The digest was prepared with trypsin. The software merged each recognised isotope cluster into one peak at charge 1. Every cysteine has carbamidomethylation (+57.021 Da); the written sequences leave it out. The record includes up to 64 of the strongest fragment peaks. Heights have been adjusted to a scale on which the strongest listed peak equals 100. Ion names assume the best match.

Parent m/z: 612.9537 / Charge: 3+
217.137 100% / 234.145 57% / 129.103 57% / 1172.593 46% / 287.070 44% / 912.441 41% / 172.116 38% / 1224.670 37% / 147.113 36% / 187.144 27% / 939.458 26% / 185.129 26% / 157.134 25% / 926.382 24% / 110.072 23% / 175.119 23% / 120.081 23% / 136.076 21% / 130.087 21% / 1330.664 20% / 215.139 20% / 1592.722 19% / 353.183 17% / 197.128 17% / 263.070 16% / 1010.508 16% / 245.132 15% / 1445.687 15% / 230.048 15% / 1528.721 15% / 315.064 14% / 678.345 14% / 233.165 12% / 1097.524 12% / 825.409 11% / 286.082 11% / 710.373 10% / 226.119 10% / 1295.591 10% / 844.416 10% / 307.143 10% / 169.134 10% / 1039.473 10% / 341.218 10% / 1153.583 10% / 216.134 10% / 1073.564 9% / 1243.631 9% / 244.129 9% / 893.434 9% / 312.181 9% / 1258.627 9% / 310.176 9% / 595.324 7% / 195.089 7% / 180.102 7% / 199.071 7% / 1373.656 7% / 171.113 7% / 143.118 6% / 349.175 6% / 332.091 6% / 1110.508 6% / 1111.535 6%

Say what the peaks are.
147.113 (y1 +K); 234.145 (y2 +S); 349.175 (y3 +D); 1172.593 (y10); 1243.631 (y11 +A); 1330.664 (y12 +S); 1445.687 (y13 +D); 1592.722 (y14 +M[Oxidation]); 245.132 (b2 +MI); 129.103 (y1-H2O); 130.087 (y1-NH3); 216.134 (y2-H2O); 844.416 (y7-H2O); 1528.721 (y14-CH4SO); 217.137 (a2)

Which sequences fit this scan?
- MIM[Oxidation]DSAPVNRDELDSK (0.98)

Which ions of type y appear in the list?
y1, y2, y3, y10, y11, y12, y13 and y14.

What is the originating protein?
Dedicator of cytokinesis protein 9 (A0A5Q0TYY9, Spodoptera frugiperda), residues 1825 to 1840 (other genes whose proteins hold it: 2).

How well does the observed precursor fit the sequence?
A theoretical m/z of 612.9537 puts the error at 0.0 ppm.